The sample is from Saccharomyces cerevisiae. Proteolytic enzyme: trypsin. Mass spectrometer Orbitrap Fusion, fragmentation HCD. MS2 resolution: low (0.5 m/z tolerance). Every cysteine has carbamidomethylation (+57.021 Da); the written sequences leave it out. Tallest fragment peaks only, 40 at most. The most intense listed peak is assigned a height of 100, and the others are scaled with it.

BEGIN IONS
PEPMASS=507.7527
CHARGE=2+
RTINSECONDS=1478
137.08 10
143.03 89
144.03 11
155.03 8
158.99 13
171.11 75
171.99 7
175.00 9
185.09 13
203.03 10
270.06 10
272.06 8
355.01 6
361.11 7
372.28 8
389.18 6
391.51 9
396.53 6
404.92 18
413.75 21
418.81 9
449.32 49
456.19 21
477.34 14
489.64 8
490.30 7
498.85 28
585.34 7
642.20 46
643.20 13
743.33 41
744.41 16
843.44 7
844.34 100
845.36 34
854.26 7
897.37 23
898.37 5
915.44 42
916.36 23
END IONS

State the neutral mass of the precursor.
1013.491 Da, where the mass equals 2 times (m/z − 1.00728).

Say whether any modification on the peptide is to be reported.
Affirmative: a heavy SILAC label on K9.

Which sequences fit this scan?
VATTGEWDK(+8.01)
Match confidence: 99%

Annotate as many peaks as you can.
  844.34 y7+
  143.03 a2+
  171.11 b2+
  449.32 y8-H2O++
  642.20 y5+
  915.44 y8+
  743.33 y6+
  845.36 y7+ 13C
  498.85 p-H2O++
  916.36 y8+ 13C
  897.37 y8-H2O+
  456.19 y3+
  413.75 y7-H2O++
  744.41 y6+ 13C
  158.99 immonium W
  643.20 y5+ 13C
  270.06 y2+
  137.08 y1-H2O+
  372.28 y6++
  272.06 b3+
  155.03 y1+
  585.34 y4+